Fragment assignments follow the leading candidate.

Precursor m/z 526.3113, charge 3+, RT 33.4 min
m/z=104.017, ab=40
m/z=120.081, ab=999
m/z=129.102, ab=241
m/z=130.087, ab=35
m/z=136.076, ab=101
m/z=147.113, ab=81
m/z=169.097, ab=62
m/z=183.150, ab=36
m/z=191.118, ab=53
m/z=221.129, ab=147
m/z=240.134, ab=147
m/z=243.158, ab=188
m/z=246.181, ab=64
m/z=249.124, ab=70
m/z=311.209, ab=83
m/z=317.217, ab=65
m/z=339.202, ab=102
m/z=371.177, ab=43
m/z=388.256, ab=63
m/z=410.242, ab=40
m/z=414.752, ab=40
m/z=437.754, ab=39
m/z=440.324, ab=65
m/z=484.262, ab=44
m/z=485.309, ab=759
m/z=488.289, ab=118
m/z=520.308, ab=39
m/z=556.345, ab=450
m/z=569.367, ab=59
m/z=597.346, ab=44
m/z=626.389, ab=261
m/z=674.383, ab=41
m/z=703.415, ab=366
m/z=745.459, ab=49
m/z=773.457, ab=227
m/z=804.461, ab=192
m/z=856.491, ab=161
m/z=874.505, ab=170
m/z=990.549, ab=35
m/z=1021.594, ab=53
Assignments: 147.113 y1, 246.181 y2, 317.217 y3, 388.256 y4, 485.309 y5, 243.158 y5^2+, 556.345 y6, 703.415 y7, 804.461 y8, 440.324 b4, 569.367 b5, 626.389 b6, 773.457 b7, 874.505 b8, 437.754 b8^2+, 129.102 y1-H2O, 130.087 y1-NH3, 990.549 y10-H2O, 856.491 b8-H2O, 745.459 a7, 520.308 p-H2O^3+, 169.097 internal AP, 221.129 internal FT-CO, 240.134 internal APA, 249.124 internal FT, 339.202 internal PAAV, 120.081 immonium F
Best hit: KLVVEGFTFAPAAVK
Conf.: 99%
Modified residues: none
Formula: C76H121N17O19
Monoisotopic mass: 1575.9025 Da
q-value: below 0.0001
Protein match: DUF4837 domain-containing protein (Celly_1342, F0RHC8)
Protein positions: 296-310
Observed mass: 1575.912 Da
Order not fixed by the main ion series: K1-V4

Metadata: Species in the dataset: Cellulophaga lytica and Pseudosulfitobacter pseudonitzschiae. Sample conditions: material: cells from agar colonies; medium: RMAR agar (1.2% agar). Peptides were generated by digestion with trypsin. The mass spectrometer used was Orbitrap Exploris 480, with HCD as the fragmentation method.